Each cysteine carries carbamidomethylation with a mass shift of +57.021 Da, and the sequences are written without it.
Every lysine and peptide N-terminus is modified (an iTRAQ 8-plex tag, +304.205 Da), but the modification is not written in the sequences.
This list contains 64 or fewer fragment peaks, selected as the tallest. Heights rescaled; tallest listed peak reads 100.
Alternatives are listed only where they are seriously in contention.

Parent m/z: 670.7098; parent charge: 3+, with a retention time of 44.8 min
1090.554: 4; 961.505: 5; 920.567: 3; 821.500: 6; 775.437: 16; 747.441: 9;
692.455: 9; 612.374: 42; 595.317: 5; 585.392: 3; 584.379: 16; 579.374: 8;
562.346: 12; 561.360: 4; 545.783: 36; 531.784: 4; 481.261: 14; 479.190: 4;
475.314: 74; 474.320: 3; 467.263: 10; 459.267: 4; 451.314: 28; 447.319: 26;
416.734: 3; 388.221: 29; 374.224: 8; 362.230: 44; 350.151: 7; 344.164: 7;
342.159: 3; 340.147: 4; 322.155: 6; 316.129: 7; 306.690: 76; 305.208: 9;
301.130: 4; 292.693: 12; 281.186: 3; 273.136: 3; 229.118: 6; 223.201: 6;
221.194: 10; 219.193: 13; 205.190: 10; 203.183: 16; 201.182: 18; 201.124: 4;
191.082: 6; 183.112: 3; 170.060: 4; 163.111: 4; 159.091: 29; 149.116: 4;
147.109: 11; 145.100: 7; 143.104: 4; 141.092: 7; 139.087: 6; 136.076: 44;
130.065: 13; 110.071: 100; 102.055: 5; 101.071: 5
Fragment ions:
451.314	y1 +K
579.374	y2 +Q
692.455	y3 +L
821.500	y4 +E
920.567	y5 +V
362.230	b1 +G
475.314	b2 +I
612.374	b3 +H
306.690	b3²⁺
775.437	b4 +Y
388.221	b4²⁺
961.505	b5 +W
481.261	b5²⁺
1090.554	b6 +E
545.783	b6²⁺
595.317	b7²⁺ +V
561.360	y2-H2O
562.346	y2-NH3
447.319	a2
584.379	a3
747.441	a4
201.124	internal EV-CO
229.118	internal EV
301.130	internal HY
316.129	internal WE
322.155	internal YW-CO
350.151	internal YW
479.190	internal YWE
101.071	imm. Q
102.055	imm. E
110.071	imm. H
136.076	imm. Y
159.091	imm. W
Putative peptide: GIHYWEVELQK (prob. 99%)
Modifications: only the fixed ones; Chemical formula: C80[13C]14H144N22[15N]2O24; Intensity explained: 76%; Backbone bonds with an ion: 10 of 10; Order not shown by the fragments: none

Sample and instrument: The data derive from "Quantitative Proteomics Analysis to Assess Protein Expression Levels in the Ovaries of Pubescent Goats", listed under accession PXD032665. The sample was taken from Capra hircus. Experimental condition: strain: Anhui white goat; material: ovary; itraq mix: prepubertal and pubertal ovaries. Peptides were generated by digestion with trypsin. MS/MS acquired on Q Exactive HF.